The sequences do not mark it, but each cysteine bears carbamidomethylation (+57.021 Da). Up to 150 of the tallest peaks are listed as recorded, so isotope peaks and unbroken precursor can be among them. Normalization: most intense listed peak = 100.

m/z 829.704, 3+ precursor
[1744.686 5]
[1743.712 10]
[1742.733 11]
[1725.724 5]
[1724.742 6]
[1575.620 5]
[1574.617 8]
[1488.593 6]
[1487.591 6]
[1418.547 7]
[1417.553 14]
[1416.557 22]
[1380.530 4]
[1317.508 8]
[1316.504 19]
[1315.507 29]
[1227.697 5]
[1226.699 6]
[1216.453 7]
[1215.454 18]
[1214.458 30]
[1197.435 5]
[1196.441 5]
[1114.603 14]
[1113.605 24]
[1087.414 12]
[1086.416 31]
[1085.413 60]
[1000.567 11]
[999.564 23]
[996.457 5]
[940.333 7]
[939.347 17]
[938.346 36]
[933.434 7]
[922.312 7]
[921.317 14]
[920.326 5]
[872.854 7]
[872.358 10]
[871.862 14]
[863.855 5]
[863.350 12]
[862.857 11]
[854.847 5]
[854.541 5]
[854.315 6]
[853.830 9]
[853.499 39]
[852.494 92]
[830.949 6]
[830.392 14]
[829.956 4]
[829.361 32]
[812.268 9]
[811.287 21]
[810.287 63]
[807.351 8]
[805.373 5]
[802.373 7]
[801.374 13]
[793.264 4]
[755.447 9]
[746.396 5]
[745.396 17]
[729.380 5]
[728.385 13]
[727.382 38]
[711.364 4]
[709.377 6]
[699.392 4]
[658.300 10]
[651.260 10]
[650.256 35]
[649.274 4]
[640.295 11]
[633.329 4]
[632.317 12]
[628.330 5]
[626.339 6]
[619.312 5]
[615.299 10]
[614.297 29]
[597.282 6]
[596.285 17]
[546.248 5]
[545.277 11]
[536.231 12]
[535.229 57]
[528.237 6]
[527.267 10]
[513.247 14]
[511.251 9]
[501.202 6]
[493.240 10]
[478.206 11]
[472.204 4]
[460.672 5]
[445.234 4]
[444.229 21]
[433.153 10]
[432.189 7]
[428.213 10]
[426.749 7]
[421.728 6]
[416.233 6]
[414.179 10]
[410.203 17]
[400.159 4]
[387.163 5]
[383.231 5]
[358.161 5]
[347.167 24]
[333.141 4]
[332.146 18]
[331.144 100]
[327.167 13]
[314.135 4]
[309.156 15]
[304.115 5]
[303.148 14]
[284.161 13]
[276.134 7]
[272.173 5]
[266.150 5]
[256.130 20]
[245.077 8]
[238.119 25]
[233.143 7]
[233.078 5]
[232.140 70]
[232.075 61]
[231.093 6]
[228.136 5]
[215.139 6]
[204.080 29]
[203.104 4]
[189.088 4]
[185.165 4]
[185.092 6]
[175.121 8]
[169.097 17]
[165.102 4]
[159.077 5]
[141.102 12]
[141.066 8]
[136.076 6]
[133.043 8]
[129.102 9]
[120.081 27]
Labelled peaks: 175.121 [y1 +R]; 232.140 [y2 +G]; 347.167 [y3 +D]; 478.206 [y4 +M]; 535.229 [y5 +G]; 650.256 [y6 +N(+0.98)]; 810.287 [y7 +C]; 938.346 [y8 +Q]; 1085.413 [y9 +F]; 1214.458 [y10 +E]; 1315.507 [y11 +T]; 1416.557 [y12 +T]; 1487.591 [y13 +A]; 1574.617 [y14 +S]; 871.862 [y16++ +PA]; 232.075 [b2 +CA]; 331.144 [b3 +V]; 444.229 [b4 +I]; 545.277 [b5 +T]; 745.396 [b7 +SI]; 231.093 [y4-NH3++]; 793.264 [y7-NH3]; 921.317 [y8-NH3]; 460.672 [y8-H2O++]; 1196.441 [y10-H2O]; 862.857 [y16-H2O++]; 527.267 [b5-H2O]; 614.297 [b6-H2O]; 727.382 [b7-H2O]; 133.043 [a1]; 204.080 [a2]; 303.148 [a3]; 416.233 [a4]; 141.066 [internal AS-H2O]; 141.102 [internal PA-CO]; 159.077 [internal AS]; 169.097 [internal PA]; 185.092 [internal TT-H2O]; 189.088 [internal TS]; 203.104 [internal TT]; 215.139 [internal IT]; 238.119 [internal PAS-H2O]; 256.130 [internal PAS]; 276.134 [internal FQ]; 314.135 [internal TTE-H2O]; 327.167 [internal PASA]; 332.146 [internal TTE]; 428.213 [internal PASAT]; 120.081 [imm. F]; 233.078 [b2 M+1]; 233.143 [y2 M+1]; 445.234 [b4 M+1]; 536.231 [y5 M+1]; 615.299 [b6-H2O M+1]; 651.260 [y6 M+1]; 728.385 [b7-H2O M+1]; 746.396 [b7 M+1]; 811.287 [y7 M+1]; 872.358 [y16++ M+1]; 872.854 [y16++ M+2]; 922.312 [y8-NH3 M+1]; 939.347 [y8 M+1]; 1086.416 [y9 M+1]; 1087.414 [y9 M+2]; 1197.435 [y10-H2O M+1]; 1215.454 [y10 M+1]; 1216.453 [y10 M+2]; 1316.504 [y11 M+1]; 1317.508 [y11 M+2]; 1417.553 [y12 M+1]; 1418.547 [y12 M+2]; 1488.593 [y13 M+1]; 1575.620 [y14 M+1]
Candidate: CAVITSIPASATTEFQCN(+0.98)GMDGR
Reliability: 99%
Could also be: none
Modifications: deamidation on N18
Chemical formula: C101H163N29O38S3
Calculated mass: 2486.0876 Da
Intensity explained: 64%
Bonds covered: 19 of 22
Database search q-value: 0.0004
Species: Dicentrarchus labrax
Observed mass: 2486.090 Da
Stretches of unproven order: C1-A2, S6-I7, P8-A9

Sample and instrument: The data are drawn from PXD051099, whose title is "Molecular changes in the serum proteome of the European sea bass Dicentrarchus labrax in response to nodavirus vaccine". Sample origin: Dicentrarchus labrax. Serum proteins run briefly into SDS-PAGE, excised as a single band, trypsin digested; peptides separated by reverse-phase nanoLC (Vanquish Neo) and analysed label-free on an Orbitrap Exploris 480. Experimental condition: material: blood serum. The digest was prepared with trypsin. Instrument used: Orbitrap Exploris 480.